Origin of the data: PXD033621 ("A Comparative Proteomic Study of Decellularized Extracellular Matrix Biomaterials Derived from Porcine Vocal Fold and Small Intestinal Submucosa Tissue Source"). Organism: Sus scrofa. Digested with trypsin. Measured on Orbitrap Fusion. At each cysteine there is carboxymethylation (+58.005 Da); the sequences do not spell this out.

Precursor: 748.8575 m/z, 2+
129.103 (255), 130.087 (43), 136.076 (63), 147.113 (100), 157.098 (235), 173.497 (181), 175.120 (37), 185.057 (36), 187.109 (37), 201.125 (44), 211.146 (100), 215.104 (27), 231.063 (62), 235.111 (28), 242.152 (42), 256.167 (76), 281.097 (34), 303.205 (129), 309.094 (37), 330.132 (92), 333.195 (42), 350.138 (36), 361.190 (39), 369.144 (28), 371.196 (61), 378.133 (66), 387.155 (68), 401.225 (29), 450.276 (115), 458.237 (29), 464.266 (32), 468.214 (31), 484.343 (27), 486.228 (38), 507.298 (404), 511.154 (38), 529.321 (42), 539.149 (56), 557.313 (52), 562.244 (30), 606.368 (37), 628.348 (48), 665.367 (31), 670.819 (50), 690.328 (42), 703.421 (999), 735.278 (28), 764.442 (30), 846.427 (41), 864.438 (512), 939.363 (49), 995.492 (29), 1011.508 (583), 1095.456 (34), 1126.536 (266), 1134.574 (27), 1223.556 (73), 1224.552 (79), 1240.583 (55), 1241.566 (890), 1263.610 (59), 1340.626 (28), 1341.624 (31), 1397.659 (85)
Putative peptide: VGVN[Deamidated]DFCPVGFGVK
ID confidence: almost certain
Modifications: deamidation on N4
Formula: C68H101N15O21S
Calculated mass: 1495.7017 Da
Error: -0.8 ppm
Explained intensity: 82%
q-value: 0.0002
Neutral mass: 1495.700 Da
Labelled peaks: [(147.11, "y(1)"), (303.21, "y(3)"), (450.28, "y(4)"), (507.30, "y(5)"), (606.37, "y(6)"), (703.42, "y(7)"), (864.44, "y(8)"), (1011.51, "y(9)"), (1126.54, "y(10)"), (1241.57, "y(11)"), (1340.63, "y(12)"), (670.82, "y(12)^2+"), (1397.66, "y(13)"), (157.10, "b(2)"), (256.17, "b(3)"), (371.20, "b(4)"), (486.23, "b(5)"), (130.09, "y(1)-NH3"), (1223.56, "y(11)-H2O"), (690.33, "y(13)-H2O^2+"), (468.21, "b(5)-H2O"), (129.10, "a(2)"), (187.11, "VN[Deamidated]-CO internal"), (215.10, "VN[Deamidated] internal"), (231.06, "N[Deamidated]D internal"), (281.10, "FC-CO internal"), (309.09, "FC internal"), (330.13, "VN[Deamidated]D internal"), (361.19, "VGFG internal"), (378.13, "N[Deamidated]DF internal"), (387.16, "GVN[Deamidated]D internal"), (401.23, "PVGF internal"), (539.15, "N[Deamidated]DFC internal"), (557.31, "PVGFGV internal"), (1224.55, "y(11)-H2O isotope"), (1341.62, "y(12) isotope")]